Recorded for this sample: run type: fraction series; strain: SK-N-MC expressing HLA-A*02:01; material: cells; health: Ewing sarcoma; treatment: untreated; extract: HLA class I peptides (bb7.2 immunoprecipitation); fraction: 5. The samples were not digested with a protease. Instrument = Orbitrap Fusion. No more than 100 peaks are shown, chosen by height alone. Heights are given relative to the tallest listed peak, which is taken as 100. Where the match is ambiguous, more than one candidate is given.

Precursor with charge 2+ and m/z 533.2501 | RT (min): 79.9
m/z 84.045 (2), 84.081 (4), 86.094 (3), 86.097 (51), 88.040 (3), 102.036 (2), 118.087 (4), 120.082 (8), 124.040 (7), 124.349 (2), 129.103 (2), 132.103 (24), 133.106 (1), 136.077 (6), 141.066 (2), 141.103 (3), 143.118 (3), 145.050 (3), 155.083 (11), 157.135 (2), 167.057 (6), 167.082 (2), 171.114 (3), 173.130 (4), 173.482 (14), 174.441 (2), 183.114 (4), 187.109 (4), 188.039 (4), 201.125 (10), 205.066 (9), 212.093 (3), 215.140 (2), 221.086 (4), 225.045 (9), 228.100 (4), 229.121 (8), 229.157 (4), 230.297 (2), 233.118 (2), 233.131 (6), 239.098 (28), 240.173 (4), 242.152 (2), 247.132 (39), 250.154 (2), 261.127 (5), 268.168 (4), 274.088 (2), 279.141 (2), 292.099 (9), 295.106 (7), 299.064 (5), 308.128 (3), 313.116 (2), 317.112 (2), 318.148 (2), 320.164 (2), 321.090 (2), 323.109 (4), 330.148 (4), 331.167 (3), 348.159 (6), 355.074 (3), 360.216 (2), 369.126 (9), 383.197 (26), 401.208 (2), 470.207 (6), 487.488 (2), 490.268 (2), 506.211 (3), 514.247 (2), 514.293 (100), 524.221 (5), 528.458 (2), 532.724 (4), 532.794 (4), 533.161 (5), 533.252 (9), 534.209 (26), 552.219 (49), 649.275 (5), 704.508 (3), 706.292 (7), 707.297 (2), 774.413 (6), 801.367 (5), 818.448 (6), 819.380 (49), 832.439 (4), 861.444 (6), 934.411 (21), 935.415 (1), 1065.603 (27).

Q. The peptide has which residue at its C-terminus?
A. Leucine or isoleucine, symbol L/I.

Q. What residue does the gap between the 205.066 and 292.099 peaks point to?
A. Gap 87.033: serine (S), residue mass 87.032.

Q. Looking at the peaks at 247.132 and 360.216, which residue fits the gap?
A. Difference 113.084, in line with leucine or isoleucine (L/I) (residue mass 113.084).

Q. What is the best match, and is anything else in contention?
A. GM(ox)SPYPGIDL 0.99

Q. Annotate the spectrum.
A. 132.10 (y1); 247.13 (y2); 360.22 (y3); 514.29 (y5); 774.41 (y7); 861.44 (y8); 205.07 (b2); 292.10 (b3); 552.22 (b5); 649.28 (b6); 706.29 (b7); 819.38 (b8); 934.41 (b9); 229.12 (y2-H2O); 141.07 (b2-CH4SO); 228.10 (b3-CH4SO); 274.09 (b3-H2O); 801.37 (b8-H2O); 524.22 (a5); 533.25 (precursor++); 143.12 (int(GI-CO)); 155.08 (int(PG)); 171.11 (int(GI)); 233.13 (int(PY-CO)); 261.13 (int(PY)); 268.17 (int(PGI)); 318.15 (int(YPG)); 330.15 (int(SPY-H2O)); 348.16 (int(SPY)); 383.20 (int(PGID)); 86.10 (imm(L/I)); 88.04 (imm(D)); 136.08 (imm(Y)); 133.11 (y1 iso1); 707.30 (b7 iso1); 935.42 (b9 iso1)

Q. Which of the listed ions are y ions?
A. y1, y2, y3, y5, y7 and y8.

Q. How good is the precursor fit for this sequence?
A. By calculation the m/z is 533.2497, which means an error of +0.7 ppm.